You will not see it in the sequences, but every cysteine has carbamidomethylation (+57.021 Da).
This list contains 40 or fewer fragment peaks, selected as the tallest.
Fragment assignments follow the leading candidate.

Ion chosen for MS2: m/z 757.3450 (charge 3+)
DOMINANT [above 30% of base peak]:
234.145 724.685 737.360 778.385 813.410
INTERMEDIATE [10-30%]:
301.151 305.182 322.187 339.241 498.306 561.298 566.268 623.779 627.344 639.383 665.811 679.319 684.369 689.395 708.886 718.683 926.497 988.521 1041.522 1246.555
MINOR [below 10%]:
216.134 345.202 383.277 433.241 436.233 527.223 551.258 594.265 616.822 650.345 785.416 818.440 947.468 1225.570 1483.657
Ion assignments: y2 +SK (234.145), y3 +A (305.182), y4 +Q (433.241), y5 +Q (561.298), y6 +K (689.395), y6++ (345.202), y7 +E (818.440), b3 +RIL (383.277), b4 +D (498.306), b5 +E (627.344), b6 +G (684.369), b7 +E (813.410), b8 +I (926.497), b9 +D (1041.522), y2-H2O (216.134), y10-H3PO4++ (566.268), y11-H3PO4 (1246.555), y11-H3PO4++ (623.779), b11-H3PO4 (1225.570), b13-H3PO4 (1483.657), a7 (785.416), precursor-H3PO4+++ (724.685)
ID: RILDEGEIDS[+79.9663]DEEKQQASK [99%]
Mass error: +0.9 ppm | Share of listed intensity explained: 62% | Bonds covered: 13 of 18 | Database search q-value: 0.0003 | Taxon: Caenorhabditis elegans | Neutral mass: 2269.013 Da

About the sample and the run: Origin (species): Caenorhabditis elegans. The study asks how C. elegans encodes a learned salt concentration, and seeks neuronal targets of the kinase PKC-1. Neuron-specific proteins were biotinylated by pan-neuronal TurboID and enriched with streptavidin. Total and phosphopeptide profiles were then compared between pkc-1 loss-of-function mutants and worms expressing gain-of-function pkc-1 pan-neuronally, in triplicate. Recorded for this sample: material: whole animals, neuronal proteins labelled by TurboID; genotype: pan-neuronal pkc-1(A160E) gain of function; pan-neuronal TurboID; time: young adult; extract: streptavidin-enriched proteins, phosphopeptides. The digestion used trypsin. Measured on Q Exactive HF (HCD).